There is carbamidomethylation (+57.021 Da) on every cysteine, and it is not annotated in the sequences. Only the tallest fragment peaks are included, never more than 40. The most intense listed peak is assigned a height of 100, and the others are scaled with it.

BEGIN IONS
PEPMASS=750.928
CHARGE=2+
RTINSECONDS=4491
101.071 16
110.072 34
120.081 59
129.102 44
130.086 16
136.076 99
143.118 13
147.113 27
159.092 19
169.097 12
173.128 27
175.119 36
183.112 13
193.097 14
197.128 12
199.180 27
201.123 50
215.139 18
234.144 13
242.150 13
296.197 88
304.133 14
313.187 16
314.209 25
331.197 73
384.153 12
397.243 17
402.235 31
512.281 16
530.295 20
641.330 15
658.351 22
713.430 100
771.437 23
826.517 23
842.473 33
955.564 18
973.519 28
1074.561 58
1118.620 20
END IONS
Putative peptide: ISLITMAIQQAPSK (high)
Modified residues: none
Bonds covered: 12 of 13
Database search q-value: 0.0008
Protein: Hepatocyte nuclear factor 3-alpha (FOXA1, P55317)
Order taken from the database: I1-S2
Peak assignments: 101.071: Imm-Q | 129.102: y(1)-18 | 130.086: y(1)-17 | 147.113: y(1) | 169.097: int. AP | 173.128: a(2) | 183.112: b(2)-18 | 197.128: int. IT-18 | 201.123: b(2) | 215.139: int. IT | 234.144: y(2) | 242.150: int. IQ | 296.197: b(3)-18 | 304.133: int. TMA | 313.187: y(3)-18 | 314.209: b(3) | 331.197: y(3) | 402.235: y(4) | 512.281: y(5)-18 | 530.295: y(5) | 641.330: y(6)-17 | 658.351: y(6) | 771.437: y(7) | 842.473: y(8) | 973.519: y(9) | 1074.561: y(10)

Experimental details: Sample: Homo sapiens. The sample: strain: VCaP; material: prostate cancer cell line. The digest was prepared with trypsin. Instrument and fragmentation method: Q Exactive Plus, HCD.